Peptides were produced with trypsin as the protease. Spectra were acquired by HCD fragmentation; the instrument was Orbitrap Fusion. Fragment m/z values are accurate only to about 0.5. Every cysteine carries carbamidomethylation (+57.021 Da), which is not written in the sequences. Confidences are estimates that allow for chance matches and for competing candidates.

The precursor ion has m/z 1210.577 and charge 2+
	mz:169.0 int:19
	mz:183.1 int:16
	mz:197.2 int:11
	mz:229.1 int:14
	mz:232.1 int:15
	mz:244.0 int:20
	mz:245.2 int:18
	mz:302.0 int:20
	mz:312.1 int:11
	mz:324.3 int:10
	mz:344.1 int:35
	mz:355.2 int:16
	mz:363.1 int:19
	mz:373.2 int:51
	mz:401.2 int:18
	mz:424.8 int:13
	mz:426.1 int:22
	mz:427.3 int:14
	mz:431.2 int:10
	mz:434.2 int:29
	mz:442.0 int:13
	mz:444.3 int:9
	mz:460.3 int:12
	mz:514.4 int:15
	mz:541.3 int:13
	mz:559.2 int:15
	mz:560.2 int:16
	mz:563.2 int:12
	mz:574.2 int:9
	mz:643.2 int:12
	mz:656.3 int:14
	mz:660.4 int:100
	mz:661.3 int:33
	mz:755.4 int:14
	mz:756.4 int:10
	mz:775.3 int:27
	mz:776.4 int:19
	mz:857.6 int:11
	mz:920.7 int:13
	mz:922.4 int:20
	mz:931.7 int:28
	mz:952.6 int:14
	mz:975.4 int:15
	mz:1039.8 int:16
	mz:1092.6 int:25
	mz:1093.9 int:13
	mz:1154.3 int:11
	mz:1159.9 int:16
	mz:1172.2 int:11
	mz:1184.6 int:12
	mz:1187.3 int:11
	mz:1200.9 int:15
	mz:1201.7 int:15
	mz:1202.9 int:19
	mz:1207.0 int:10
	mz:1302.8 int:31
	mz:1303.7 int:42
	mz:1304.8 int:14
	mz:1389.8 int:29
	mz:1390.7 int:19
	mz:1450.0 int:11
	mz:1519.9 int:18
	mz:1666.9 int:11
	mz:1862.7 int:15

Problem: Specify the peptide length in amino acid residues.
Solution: 23 amino acid residues.

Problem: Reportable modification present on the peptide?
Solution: None to report.

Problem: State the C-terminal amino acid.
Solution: Arginine (R).

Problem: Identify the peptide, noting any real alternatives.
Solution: AGDEVSPVFESPLGLFDPEAMGR, firm

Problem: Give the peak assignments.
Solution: 660.4 y6, 373.2 b4, 661.3 y6+i, 1302.8 y12, 434.2 y4, 1389.8 y13, 931.7 y17²⁺, 775.3 y7, 1092.6 y10, 244.0 b3, 922.4 y8, 363.1 y3, 1390.7 y13+i, 355.2 b4-H2O, 1201.7 precursor-H2O²⁺, 559.2 b6, 232.1 y2, 656.3 b7, 755.4 b8, 541.3 b6-H2O, 563.2 y5, 444.3 a5